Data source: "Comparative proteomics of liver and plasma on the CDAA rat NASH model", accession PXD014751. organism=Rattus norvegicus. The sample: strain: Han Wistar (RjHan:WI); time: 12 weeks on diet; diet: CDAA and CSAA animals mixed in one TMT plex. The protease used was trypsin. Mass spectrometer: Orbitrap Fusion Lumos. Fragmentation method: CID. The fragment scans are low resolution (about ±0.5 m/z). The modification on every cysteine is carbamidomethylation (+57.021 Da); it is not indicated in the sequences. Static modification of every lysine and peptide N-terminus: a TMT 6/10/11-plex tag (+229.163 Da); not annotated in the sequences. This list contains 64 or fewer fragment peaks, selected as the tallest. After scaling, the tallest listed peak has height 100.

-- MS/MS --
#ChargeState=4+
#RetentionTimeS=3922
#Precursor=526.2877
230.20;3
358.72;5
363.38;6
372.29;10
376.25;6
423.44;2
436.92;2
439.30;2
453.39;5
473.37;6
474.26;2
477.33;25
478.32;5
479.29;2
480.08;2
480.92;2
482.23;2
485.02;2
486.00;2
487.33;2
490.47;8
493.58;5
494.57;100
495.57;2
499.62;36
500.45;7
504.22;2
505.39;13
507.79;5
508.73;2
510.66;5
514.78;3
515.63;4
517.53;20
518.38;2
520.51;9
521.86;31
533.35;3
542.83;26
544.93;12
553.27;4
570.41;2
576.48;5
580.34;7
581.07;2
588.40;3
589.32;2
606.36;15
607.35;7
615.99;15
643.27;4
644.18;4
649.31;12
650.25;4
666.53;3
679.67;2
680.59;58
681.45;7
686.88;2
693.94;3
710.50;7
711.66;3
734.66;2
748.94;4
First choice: KEENEAAEHETK
Confidence: confident, 99%
Mods: only the fixed ones
Share of listed intensity explained: 44%
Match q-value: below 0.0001
From protein: Solute carrier family 43, member 3 (Slc43a3, A0ABK0LPJ3)
Location: 290-301
Measured neutral mass: 2101.122 Da
Residues the ladder does not order: K1-E5
What each peak is:
- y1, 376.25
- y2, 477.33
- y3, 606.36
- y4^2+, 372.29
- b5^2+, 544.93
- b7^2+, 615.99
- b8^2+, 680.59
- b9^3+, 499.62
- b10^3+, 542.83
- precursor-H2O^4+, 521.86
- y2 M+1, 478.32
- y3 M+1, 607.35